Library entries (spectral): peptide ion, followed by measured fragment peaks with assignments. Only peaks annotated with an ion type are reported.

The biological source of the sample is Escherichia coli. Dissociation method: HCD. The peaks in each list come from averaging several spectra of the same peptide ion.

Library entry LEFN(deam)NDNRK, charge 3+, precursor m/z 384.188
84.045	9 "E-18 immonium"
84.081	15 "K-17 immonium"
86.097	100 "L/I immonium"
102.055	11 "E immonium"
120.081	50 "F immonium"
129.102	15 "y(1)-18"
130.086	6 "y(1)-17"
147.113	9 "y(1)"
215.139	21 "a(2)"
243.134	7 "b(2)"
323.667	9 "y(5)^2"
381.180	13 "y(6)^2"
417.256	11 "y(3)"
454.714	14 "y(7)^2"
510.230	12 "y(8)-18^2"
532.283	7 "y(4)"
646.326	9 "y(5)"
647.319	6 "y(5) 13C"
744.327	5 "y(6)-17"
761.353	19 "y(6)"
Assignment confidence: high, 90%
Runners-up: LEFNN(deam)DNRK (very low, 10%)

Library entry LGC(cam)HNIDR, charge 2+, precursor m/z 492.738
133.043	46 "C(cam) immonium"
143.118	8 "a(2)"
158.093	12 "y(1)-17"
171.113	11 "b(2)"
175.119	100 "y(1)"
252.111	11 "HN internal"
273.119	9 "y(2)-17"
290.146	17 "y(2)"
298.097	14 "C(cam)H internal"
327.670	73 "y(5)^2"
331.144	9 "b(3)"
355.118	7 "GC(cam)H internal"
398.680	8 "y(6)-18^2"
399.173	16 "y(6)-17^2"
403.230	25 "y(3)"
407.685	31 "y(6)^2"
436.196	57 "y(7)^2"
480.220	10 "HNID internal"
500.247	14 "y(4)-17"
517.273	95 "y(4)"
582.244	12 "b(5)"
637.310	7 "y(5)-17"
654.332	82 "y(5)"
814.364	16 "y(6)"
871.384	38 "y(7)"
Assignment confidence: very high, 99%

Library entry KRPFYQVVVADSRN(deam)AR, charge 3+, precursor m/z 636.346
136.076	8 "Y immonium"
175.119	19 "y(1)"
246.156	100 "y(2)"
268.177	18 "b(2)-17"
285.203	16 "b(2)"
302.661	77 "y(5)^2"
343.172	5 "y(3)-18"
361.183	10 "y(3)"
410.727	5 "b(6)^2"
460.261	10 "b(7)^2"
509.795	6 "b(8)^2"
604.316	4 "y(5)"
630.347	6 "precursor-18^3"
630.673	18 "precursor-17^3"
773.353	8 "y(7)-17"
773.927	6 "b(13)^2"
774.441	5 "b(13)^2 13C"
811.917	41 "y(14)^2"
820.447	5 "b(6)"
822.929	5 "b(14)-17^2"
831.441	86 "b(14)^2"
866.959	6 "b(15)^2"
872.421	8 "y(8)-17"
919.514	6 "b(7)"
1303.715	32 "b(11)"
Assignment confidence: very high, 99%

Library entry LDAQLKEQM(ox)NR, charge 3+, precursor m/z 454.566
101.071	41 "Q immonium"
102.055	31 "E immonium"
175.119	78 "y(1)"
201.123	95 "a(2)"
229.119	65 "b(2)"
315.131	31 "DAQ internal"
411.204	31 "y(6)^2"
467.742	41 "y(7)^2"
523.260	33 "y(8)-17^2"
535.290	52 "y(9)-64^2"
567.291	92 "y(9)^2"
592.805	57 "y(10)-64^2"
624.804	100 "y(10)^2"
629.304	33 "y(5)-64"
693.301	64 "y(5)"
821.393	37 "y(6)"
934.469	31 "y(7)"
Assignment confidence: very high, 99%